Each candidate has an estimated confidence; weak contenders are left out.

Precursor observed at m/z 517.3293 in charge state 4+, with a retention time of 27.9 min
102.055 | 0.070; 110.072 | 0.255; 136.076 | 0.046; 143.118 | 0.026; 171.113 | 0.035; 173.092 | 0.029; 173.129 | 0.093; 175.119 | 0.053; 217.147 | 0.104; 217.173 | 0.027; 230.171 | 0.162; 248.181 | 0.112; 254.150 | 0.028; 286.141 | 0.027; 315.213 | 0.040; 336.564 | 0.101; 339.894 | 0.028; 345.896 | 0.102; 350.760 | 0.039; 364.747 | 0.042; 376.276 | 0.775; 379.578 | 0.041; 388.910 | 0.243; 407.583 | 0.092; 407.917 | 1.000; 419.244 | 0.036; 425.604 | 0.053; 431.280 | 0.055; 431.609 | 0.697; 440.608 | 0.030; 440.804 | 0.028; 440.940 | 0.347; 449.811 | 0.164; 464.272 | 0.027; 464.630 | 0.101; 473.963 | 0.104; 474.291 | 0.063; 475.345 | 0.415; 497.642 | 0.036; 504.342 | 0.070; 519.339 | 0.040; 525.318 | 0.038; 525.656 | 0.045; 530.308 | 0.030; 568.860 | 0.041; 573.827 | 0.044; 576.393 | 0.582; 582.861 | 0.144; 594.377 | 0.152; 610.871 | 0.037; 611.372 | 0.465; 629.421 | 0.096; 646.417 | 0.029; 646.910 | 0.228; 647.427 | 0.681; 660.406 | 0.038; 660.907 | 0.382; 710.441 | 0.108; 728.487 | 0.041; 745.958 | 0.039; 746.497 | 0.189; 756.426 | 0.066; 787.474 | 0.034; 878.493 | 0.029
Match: [+229.1629]-LK[+229.1629]PTHEGVVATVK[+229.1629]
Chance of being right: 0.99
Monoisotopic mass: 2065.2868 Da
Mass error: +0.6 ppm
Protein's organism: Rattus norvegicus
Residues whose order the peaks leave open: L1-K2, P3-T4
Peak annotations: E immonium 102.055, H immonium 110.072, internal VA-CO 143.118, internal VA 171.113, internal AT 173.092, intact tag 230.171, internal EGV 286.141, y(4)-H2O^2 315.213, b(5)^3 345.896, b(2)^2 350.760, y(5)-H2O^2 364.747, y(1) 376.276, b(6)^3 388.910, b(7)^3 407.917, b(4)-H2O^2 440.804, b(8)^3 440.940, b(4)^2 449.811, b(9)^3 473.963, y(2) 475.345, b(10)^3 497.642, y(3) 576.393, b(6)^2 582.861, b(7)^2 611.372, y(4)-H2O 629.421, y(4) 647.427, b(8)^2 660.907, b(9)^2 710.441, y(5)-H2O 728.487, b(10)^2 745.958, y(5) 746.497, b(11)-H2O^2 787.474

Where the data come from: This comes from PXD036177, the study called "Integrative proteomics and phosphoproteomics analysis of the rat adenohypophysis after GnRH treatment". The origin of the sample is Rattus norvegicus. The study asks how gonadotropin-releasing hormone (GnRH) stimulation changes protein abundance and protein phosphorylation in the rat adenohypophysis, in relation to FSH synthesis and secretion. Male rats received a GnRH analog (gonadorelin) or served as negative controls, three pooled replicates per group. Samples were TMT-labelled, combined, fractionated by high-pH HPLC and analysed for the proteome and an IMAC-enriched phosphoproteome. Sample conditions: material: adenohypophysis; multiplexed conditions: negative control and GnRH (gonadorelin) treated. Proteins were digested with trypsin. How were the spectra acquired? On Q Exactive HF, using HCD.